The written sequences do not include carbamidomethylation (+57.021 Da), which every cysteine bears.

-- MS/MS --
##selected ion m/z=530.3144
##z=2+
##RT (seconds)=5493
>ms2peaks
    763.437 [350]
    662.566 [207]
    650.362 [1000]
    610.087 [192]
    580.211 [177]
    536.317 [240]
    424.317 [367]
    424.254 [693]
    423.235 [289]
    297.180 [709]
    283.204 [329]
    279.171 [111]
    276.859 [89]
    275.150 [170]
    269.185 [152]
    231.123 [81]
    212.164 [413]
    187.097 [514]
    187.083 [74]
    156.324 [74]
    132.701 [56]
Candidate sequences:
1) APKIFGGEIK (prob. 55%)
2) another sequence or form (prob. 45%)
Annotation:
279.17 b5++
650.36 y6
763.44 y7

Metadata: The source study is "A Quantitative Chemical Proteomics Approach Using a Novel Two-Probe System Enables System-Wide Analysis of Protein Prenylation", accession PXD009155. Species in the dataset: Homo sapiens and Mus musculus. The digest was prepared with trypsin. The instrument used was Q Exactive.